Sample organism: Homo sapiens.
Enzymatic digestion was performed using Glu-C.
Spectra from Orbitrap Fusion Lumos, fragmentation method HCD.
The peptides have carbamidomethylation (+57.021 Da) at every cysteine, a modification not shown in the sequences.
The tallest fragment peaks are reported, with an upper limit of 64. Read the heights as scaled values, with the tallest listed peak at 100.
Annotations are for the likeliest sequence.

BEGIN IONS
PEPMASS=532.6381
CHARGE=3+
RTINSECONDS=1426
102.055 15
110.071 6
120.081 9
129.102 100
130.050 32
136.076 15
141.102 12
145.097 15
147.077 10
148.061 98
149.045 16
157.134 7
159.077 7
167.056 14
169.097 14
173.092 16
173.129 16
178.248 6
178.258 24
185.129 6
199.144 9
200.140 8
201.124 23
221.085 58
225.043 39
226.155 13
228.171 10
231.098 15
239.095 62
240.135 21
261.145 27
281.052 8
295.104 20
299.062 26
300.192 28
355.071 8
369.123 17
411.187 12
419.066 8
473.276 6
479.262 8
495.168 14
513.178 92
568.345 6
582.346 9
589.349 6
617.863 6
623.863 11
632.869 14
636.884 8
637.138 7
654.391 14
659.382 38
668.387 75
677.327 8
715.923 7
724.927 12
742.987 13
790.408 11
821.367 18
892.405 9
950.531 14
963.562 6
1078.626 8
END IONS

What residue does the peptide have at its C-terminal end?
Glutamate, written E.

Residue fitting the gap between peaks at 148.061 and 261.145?
The distance between the peaks is 113.084, which fits the residue mass of leucine or isoleucine (L/I), 113.084.

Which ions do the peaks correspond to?
y1 +E = 148.061; y2 +L = 261.145; b2 +GT = 159.077; b5 +VKS = 473.276; b9 = 963.562; b11(2+) +SI = 582.346; b12(2+) +T = 632.869; b13(2+) +A = 668.387; b14(2+) +L = 724.927; y1-H2O = 130.050; b3-H2O = 240.135; b12-H2O(2+) = 623.863; b13-H2O(2+) = 659.382; b14-H2O(2+) = 715.923; E immonium = 102.055; Y immonium = 136.076

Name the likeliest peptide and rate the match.
GTVKSKYKASITALE
Certainty: very high, 99%
Lower-ranked matches: nothing close

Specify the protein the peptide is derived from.
Myosin-9 (MYH9, P35579), residues 1799 to 1813.

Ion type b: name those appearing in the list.
b2, b5, b9, b11, b12, b13 and b14.

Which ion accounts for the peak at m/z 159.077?
The ion at m/z 159.077 is b2, corresponding to the first 2 residues (GT), charge 1+.